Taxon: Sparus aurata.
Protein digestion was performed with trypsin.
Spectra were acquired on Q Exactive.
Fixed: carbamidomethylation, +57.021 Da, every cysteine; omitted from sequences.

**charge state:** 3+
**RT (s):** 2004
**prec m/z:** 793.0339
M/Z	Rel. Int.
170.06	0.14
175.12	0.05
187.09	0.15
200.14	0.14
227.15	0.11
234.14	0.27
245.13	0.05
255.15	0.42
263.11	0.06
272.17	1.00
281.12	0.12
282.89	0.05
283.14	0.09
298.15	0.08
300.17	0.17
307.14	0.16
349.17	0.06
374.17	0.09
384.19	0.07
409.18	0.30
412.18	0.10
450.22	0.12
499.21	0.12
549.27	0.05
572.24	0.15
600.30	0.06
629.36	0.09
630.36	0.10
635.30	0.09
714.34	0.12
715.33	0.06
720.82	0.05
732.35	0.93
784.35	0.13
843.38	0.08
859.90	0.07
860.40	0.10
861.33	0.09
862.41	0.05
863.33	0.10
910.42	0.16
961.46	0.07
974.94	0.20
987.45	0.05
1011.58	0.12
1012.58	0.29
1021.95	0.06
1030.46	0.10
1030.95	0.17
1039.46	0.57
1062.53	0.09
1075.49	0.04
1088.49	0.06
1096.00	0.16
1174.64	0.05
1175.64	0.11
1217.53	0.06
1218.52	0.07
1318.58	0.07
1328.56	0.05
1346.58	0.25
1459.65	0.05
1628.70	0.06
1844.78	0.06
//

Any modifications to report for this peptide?
The answer is no.

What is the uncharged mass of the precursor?
It comes to 2376.080 Da, via (m/z − 1.00728) × 3.

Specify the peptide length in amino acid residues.
The peptide has 20 residues.

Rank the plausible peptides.
1. WIEETTERQENTQPGQTDSK (prob. 99%)

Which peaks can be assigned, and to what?
  234.14 y_2+
  272.17 a_2+
  300.17 b_2+
  349.17 y_3+
  450.22 y_4+
  499.21 int(PGQTD)
  635.30 y_6+
  714.34 y_7-H2O+
  732.35 y_7+
  843.38 y_8-NH3+
  859.90 y_15++
  860.40 y_15++ isotope
  910.42 y_16++
  974.94 y_17++
  1030.46 y_18-H2O++
  1030.95 y_18-NH3++
  1039.46 y_18++
  1075.49 y_10+
  1096.00 y_19++
  1628.70 b_13-NH3+

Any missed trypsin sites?
1 missed, following R8.